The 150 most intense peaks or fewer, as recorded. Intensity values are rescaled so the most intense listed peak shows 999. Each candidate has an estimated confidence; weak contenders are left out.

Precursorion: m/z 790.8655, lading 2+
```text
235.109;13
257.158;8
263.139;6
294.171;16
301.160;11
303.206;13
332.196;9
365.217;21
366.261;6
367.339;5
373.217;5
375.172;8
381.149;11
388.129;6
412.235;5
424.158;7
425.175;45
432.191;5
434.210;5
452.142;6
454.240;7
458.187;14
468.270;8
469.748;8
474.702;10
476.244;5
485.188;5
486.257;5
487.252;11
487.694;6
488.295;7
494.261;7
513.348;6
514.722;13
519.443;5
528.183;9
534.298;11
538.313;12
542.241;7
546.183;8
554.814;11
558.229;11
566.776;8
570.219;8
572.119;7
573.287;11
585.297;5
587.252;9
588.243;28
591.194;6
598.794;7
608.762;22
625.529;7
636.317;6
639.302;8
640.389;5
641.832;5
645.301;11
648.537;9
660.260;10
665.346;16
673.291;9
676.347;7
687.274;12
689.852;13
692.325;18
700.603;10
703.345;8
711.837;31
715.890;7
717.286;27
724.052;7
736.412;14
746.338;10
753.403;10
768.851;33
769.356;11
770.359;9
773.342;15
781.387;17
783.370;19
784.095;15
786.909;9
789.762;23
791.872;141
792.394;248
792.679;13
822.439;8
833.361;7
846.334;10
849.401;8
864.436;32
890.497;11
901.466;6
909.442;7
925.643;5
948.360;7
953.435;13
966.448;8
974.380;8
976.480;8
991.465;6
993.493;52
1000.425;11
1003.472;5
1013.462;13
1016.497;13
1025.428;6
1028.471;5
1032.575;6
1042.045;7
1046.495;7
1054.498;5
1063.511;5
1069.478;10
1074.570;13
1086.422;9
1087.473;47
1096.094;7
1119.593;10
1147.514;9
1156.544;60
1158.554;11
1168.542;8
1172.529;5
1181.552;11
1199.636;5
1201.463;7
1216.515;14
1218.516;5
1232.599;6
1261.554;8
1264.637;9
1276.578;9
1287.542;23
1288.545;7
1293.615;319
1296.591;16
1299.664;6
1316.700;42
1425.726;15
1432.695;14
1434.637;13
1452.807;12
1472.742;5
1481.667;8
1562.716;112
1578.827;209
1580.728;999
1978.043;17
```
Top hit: (cam)-TEHYEEQIEAFK (uncertain, 60%); TE(cam)HYEEQIEAFK (outside chance, 15%)
The site of the modification is ambiguous.
Neutral mass: 1579.716 Da
Marked peaks for the leading candidate: 365.217 y(3), 494.261 y(4), 864.436 y(7), 993.493 y(8), 1156.544 y(9), 1293.615 y(10), 711.837 y(11)(2+), 425.175 b(3), 588.243 b(4), 717.286 b(5), 846.334 b(6), 974.380 b(7), 487.694 b(7)(2+), 1087.473 b(8), 1216.515 b(9), 608.762 b(9)(2+), 1287.542 b(10), 1434.637 b(11), 476.244 y(4)-18, 976.480 y(8)-17, 1276.578 y(10)-17, 1069.478 b(8)-18, 1580.728 p, 1288.545 b(10) iso1

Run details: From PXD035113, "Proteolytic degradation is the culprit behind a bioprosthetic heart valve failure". Sample source (organism): Homo sapiens. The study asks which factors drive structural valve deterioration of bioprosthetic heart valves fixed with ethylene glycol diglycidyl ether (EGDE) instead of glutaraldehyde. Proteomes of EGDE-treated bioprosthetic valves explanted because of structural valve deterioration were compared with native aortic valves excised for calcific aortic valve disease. The proteins were cleaved with trypsin. Measurements were performed with maXis as the instrument.